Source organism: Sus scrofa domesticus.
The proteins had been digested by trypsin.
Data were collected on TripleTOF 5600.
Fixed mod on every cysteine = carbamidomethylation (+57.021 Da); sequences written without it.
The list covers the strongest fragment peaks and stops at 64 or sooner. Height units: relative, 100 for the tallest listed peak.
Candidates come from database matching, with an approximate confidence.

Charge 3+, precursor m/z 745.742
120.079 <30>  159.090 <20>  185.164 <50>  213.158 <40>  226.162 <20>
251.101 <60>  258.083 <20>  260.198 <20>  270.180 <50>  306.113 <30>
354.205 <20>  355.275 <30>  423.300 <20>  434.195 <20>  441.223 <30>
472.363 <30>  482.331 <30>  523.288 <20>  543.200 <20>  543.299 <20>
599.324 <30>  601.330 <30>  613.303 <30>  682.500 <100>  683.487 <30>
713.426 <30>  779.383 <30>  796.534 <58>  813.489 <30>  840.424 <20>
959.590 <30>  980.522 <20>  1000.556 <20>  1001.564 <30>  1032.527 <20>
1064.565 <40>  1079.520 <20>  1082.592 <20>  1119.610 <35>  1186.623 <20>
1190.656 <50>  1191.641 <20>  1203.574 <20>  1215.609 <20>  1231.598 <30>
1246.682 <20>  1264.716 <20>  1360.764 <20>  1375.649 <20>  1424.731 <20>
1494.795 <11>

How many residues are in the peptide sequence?
20 residues in total.

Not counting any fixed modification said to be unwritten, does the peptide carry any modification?
Yes, record oxidation on M10.

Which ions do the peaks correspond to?
682.500 is y6, 796.534 is y7, 185.164 is a2, 270.180 is b3, 1190.656 is y10, 213.158 is b2, 1119.610 is y9, 306.113 is internal SM[+15.9949]A, 482.331 is b5, 959.590 is y8, 260.198 is y2, 1424.731 is y12

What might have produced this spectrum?
LVGLVSELSM[+15.9949]ACYNPILVIK 99%

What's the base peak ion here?
The peak at m/z 682.500 is the ion y6, which here means the last 6 residues (PILVIK), charge 1+.

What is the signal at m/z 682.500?
The ion y6 accounts for m/z 682.500: the last 6 residues (PILVIK), charge 1+.

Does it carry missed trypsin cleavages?
None.

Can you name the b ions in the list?
b2, b3 and b5.